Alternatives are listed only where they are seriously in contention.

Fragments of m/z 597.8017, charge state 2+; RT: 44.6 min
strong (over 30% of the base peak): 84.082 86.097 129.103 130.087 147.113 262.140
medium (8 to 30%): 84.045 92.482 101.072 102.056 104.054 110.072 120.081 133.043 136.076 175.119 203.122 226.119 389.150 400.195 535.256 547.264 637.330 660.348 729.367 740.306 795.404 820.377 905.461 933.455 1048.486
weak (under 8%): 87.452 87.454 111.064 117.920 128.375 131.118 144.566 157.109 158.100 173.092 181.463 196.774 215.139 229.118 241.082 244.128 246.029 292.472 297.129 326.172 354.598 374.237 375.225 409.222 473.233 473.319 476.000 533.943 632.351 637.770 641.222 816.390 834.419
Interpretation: RQDFIC[Carbamidomethyl]LDK
How sure: 0.99
Mods: carbamidomethylation on C6; Elemental formula: C51H83N15O16S; Precursor mass error: +2.1 ppm; Explained intensity: 65%; Bonds covered: 6 of 8; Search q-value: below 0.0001; Order taken from the database: R1-D3
Matched peaks:
imm(Q-NH3) 84.045
imm(K-NH3) 84.082
imm(L/I) 86.097
imm(Q) 101.072
imm(F) 120.081
y1-H2O 129.103
y1-NH3 130.087
imm(C(cam)) 133.043
y1 147.113
LD internal 229.118
y2-H2O 244.128
y2 262.140
y3 375.225
C[Carbamidomethyl]LD internal 389.150
b3 400.195
y4 535.256
b4 547.264
a5 632.351
b5 660.348
y6 795.404
b6 820.377
a7 905.461
b7 933.455
b8 1048.486

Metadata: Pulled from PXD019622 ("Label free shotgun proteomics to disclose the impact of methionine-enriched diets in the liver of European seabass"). The sample was taken from Dicentrarchus labrax. Protein digestion was performed with trypsin. The peptides were measured on Q Exactive.